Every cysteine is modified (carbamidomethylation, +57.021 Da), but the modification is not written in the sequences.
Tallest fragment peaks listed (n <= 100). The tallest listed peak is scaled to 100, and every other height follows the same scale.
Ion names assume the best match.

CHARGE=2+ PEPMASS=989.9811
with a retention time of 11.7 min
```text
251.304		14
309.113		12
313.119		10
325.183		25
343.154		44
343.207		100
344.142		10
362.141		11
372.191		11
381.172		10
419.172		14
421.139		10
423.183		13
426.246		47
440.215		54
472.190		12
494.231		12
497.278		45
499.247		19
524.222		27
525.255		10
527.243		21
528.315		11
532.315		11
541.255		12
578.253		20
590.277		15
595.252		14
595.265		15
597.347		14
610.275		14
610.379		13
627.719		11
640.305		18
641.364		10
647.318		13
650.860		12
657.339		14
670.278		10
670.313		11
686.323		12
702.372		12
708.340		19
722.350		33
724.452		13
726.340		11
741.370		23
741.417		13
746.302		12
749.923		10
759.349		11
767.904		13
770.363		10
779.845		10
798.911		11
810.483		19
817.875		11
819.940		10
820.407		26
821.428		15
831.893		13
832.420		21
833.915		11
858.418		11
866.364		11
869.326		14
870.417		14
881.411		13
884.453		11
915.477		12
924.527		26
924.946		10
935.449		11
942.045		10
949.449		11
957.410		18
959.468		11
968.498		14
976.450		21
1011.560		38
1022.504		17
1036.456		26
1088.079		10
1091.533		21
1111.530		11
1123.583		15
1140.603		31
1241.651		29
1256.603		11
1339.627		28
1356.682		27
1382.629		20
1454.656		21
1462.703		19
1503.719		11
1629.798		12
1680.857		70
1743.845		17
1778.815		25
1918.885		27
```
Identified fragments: 343.207 (y3), 524.222 (y4), 595.265 (y5), 708.340 (y6), 821.428 (y7), 1022.504 (y9), 1339.627 (y12), 670.313 (y12^2), 1454.656 (y13), 1778.815 (y16), 741.370 (b7), 870.417 (b8), 426.246 (y4-H3PO4), 497.278 (y5-H3PO4), 810.483 (y8-H3PO4), 924.527 (y9-H3PO4), 1011.560 (y10-H3PO4), 1091.533 (y10-H2O), 1140.603 (y11-H3PO4), 1241.651 (y12-H3PO4), 1356.682 (y13-H3PO4), 1680.857 (y16-H3PO4), 881.411 (y16-NH3^2), 884.453 (y17-H3PO4^2), 440.215 (int PNLD)
Possible identities:
- ISPNLDTESNSLLAT[Phospho]PAR (0.99)
Elemental formula: C80H136N23O33P | Theoretical neutral mass: 1977.9409 Da | Precursor mass error: +3.4 ppm | Share of listed intensity explained: 41% | From protein: Protein SRL3 (SRL3, P36167) | Protein positions: 26-43 | Observed mass: 1977.948 Da | Termini: one end was not made by the enzyme | Order not fixed by the main ion series: I1-S2, P3-L5, N10-S11, P16-R18

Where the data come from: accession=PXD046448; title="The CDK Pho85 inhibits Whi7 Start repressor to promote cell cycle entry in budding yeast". In terms of species, the sample is from Saccharomyces cerevisiae. Sample conditions: genotype: wild type; method: TiO2 phospho enrichment, timsTOF Flex ddaPASEF. The proteins underwent trypsin digestion.